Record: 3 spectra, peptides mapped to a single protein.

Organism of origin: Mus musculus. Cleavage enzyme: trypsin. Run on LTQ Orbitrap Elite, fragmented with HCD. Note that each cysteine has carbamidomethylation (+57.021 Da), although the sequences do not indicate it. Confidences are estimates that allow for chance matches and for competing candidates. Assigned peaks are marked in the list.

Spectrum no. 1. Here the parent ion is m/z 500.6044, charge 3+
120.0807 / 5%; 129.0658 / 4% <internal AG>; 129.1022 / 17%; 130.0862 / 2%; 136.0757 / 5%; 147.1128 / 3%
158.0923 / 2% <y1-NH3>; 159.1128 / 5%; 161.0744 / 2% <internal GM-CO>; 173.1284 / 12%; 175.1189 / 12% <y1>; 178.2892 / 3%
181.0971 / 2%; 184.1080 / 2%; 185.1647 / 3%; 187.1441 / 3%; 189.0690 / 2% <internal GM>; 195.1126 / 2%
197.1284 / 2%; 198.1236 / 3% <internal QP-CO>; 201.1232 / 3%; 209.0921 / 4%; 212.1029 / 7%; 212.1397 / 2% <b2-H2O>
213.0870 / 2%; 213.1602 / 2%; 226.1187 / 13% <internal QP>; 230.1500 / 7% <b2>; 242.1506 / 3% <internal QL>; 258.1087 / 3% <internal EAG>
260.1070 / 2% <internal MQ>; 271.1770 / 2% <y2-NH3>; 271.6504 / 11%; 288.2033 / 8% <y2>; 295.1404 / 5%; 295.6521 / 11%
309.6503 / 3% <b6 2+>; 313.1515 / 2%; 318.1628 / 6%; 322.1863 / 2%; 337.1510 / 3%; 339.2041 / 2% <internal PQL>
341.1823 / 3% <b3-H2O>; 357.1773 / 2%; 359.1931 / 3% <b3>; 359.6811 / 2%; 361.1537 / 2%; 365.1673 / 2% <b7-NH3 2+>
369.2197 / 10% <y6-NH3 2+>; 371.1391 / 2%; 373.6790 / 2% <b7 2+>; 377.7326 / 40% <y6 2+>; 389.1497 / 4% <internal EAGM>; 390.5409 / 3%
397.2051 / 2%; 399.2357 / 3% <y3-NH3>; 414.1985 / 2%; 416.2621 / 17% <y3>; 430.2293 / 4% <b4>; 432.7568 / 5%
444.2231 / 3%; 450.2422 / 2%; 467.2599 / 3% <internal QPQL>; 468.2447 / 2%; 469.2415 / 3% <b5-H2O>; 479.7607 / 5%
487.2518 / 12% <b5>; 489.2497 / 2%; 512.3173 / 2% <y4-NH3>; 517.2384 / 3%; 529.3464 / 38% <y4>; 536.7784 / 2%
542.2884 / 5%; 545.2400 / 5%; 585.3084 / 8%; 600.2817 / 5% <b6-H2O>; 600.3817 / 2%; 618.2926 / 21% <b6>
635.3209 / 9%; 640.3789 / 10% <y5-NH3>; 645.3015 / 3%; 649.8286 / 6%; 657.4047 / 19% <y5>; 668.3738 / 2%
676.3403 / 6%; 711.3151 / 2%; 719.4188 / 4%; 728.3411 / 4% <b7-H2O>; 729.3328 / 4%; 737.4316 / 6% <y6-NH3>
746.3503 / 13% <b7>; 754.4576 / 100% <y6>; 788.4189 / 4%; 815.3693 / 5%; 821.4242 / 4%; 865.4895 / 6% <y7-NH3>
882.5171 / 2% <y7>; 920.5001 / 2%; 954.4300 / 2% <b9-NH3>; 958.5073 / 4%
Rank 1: TKEAGMQPQLQIR
Estimated probability: 98%
Other candidates: none close

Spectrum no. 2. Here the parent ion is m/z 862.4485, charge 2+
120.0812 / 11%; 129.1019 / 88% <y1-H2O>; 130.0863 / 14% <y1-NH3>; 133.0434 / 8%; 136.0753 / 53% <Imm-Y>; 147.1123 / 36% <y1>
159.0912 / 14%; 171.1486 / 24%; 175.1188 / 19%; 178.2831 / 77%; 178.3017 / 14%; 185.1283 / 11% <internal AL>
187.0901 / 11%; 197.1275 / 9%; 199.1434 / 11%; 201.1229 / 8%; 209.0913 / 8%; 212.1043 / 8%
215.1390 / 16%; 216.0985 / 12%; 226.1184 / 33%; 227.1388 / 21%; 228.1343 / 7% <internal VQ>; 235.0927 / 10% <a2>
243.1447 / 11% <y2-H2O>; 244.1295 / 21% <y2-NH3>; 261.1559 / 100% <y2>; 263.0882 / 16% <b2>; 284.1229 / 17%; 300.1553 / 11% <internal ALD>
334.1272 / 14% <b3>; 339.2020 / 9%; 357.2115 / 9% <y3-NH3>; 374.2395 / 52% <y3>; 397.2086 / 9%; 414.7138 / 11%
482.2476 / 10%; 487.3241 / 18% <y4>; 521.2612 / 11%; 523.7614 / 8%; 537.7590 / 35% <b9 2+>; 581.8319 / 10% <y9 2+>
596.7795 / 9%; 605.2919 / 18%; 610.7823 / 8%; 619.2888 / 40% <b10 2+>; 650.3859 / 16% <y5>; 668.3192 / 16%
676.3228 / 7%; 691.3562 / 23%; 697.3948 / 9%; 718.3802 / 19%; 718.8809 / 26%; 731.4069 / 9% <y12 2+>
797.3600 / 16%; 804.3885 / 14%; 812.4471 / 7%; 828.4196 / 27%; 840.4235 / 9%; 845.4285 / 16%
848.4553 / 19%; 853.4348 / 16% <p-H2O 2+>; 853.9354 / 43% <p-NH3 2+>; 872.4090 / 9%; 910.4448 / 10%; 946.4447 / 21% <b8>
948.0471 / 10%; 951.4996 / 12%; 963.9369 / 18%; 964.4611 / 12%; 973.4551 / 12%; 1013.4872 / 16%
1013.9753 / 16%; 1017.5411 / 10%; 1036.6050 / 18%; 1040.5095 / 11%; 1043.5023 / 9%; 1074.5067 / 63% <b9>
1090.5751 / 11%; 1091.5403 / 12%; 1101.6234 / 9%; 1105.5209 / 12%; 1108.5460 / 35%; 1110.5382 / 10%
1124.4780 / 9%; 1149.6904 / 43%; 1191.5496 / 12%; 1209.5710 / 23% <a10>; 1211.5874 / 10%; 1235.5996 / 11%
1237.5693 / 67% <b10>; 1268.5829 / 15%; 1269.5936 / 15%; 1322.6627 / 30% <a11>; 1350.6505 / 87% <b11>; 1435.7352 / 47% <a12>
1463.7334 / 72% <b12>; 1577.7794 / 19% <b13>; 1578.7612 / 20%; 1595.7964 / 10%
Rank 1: MMALDREVQYLLNK
Estimated probability: 99%
Other candidates: none close
Likely also present: VVYGGGAAEISCALAVSQEADKCPTLEQYAMR/4 at m/z 861.91, with 175.12 y1 | 199.14 b2 | 668.32 y5 | 797.36 y6 | 804.39 b9 | 910.44 y7 | 1108.55 y9 | 1268.58 y10

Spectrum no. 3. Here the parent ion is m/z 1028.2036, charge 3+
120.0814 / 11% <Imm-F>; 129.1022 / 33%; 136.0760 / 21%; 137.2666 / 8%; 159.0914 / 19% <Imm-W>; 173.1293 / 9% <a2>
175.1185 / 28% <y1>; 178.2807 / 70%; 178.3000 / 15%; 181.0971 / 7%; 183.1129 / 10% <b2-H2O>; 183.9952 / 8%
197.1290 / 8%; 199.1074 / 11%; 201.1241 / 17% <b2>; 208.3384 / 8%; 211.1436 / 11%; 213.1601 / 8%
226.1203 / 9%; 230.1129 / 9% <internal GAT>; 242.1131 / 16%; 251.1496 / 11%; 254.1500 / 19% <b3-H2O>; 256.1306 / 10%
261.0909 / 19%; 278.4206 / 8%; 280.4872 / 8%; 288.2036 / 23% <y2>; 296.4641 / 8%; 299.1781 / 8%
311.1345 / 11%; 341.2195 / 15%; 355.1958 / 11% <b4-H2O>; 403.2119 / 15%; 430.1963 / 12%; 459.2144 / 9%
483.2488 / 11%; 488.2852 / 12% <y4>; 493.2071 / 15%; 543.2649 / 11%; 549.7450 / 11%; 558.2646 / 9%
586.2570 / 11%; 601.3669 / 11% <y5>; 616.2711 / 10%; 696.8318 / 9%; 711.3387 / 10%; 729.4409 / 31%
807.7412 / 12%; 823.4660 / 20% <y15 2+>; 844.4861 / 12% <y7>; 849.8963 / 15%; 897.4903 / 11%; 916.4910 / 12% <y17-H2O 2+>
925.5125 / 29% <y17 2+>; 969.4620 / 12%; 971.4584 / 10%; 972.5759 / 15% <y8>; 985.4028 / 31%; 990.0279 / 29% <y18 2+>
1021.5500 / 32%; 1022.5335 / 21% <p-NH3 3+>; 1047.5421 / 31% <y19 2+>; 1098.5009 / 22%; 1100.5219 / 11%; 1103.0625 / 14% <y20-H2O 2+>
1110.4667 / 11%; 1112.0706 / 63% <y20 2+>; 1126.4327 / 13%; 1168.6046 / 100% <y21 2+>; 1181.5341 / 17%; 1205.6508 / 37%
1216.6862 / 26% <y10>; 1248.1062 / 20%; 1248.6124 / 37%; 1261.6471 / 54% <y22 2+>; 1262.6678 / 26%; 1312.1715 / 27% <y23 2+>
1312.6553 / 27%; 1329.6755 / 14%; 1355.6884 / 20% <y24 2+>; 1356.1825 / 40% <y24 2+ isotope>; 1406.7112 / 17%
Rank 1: LSATSTWLEDEGFGATTVMLKDKLAELR
Estimated probability: 90%
Other candidates: none close

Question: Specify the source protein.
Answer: Hypoxia up-regulated protein 1 (Hyou1, Q9JKR6).

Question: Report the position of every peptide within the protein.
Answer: TKEAGMQPQLQIR (250-262), LSATSTWLEDEGFGATTVMLKDKLAELR (775-802), MMALDREVQYLLNK (895-908).

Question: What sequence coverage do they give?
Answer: Residue count: 55 covered of 999 total (6%).